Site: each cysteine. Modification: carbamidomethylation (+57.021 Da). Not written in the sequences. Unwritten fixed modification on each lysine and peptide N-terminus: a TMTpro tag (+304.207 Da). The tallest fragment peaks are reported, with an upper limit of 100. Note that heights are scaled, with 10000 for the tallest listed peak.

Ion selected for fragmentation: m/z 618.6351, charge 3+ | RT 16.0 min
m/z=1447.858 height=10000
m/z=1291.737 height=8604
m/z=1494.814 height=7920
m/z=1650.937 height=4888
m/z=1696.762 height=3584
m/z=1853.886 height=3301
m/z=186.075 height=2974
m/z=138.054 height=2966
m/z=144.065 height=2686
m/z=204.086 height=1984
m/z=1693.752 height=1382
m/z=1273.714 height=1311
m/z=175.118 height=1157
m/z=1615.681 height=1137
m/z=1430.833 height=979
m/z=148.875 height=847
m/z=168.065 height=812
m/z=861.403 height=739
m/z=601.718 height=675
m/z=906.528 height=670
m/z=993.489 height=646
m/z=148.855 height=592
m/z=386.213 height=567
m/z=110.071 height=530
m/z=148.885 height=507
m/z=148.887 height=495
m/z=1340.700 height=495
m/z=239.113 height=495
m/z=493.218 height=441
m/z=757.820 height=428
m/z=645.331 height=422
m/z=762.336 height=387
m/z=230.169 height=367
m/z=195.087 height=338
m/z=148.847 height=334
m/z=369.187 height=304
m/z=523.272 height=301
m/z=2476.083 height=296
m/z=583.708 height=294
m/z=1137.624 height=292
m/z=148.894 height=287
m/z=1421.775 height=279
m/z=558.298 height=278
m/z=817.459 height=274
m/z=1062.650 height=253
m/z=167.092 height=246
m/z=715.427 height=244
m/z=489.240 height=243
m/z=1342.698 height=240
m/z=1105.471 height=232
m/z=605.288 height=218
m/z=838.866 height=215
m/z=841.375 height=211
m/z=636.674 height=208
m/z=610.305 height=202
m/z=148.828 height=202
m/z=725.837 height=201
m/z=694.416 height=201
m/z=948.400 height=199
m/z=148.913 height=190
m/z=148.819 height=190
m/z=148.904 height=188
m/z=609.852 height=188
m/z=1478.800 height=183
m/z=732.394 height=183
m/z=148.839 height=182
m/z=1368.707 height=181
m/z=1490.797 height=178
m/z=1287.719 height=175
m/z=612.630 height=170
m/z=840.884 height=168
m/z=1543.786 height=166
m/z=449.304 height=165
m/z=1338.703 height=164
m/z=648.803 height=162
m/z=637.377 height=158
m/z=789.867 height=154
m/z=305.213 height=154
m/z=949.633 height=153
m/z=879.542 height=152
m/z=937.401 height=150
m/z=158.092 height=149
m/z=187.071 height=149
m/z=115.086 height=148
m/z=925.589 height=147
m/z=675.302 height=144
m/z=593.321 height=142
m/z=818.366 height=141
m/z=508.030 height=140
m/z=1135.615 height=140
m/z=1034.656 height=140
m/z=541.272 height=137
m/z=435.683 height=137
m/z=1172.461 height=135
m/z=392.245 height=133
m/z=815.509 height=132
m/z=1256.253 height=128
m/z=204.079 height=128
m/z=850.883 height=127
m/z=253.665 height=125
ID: SSGGREDSESPGTQR [0.90]
Modified residues: only the fixed ones; Formula: C66[13C]7H121N23[15N]2O31; Monoisotopic mass: 1852.8836 Da; Error: -0.1 ppm; Intensity explained: 12%; Cleavages seen: 8 of 14; Source protein: Jupiter microtubule associated homolog 1 (Jpt1, P97825); Location: 70-84; Organism: Mus musculus
Fragment annotation: 158.09 (y1-NH3), 175.12 (y1), 305.21 (intact tag), 386.21 (y3-H2O), 392.25 (b1), 541.27 (y5-NH3), 558.30 (y5), 593.32 (b4), 605.29 (b9^2), 612.63 (precursor-H2O^3), 645.33 (y6), 648.80 (b10^2), 725.84 (b12^2), 732.39 (b5-NH3), 861.40 (y8), 993.49 (b7), 1105.47 (y10), 1853.89 (precursor)

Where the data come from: Organism(s): Mus musculus. The proteins had been digested by trypsin. Data were collected on Orbitrap Fusion Lumos.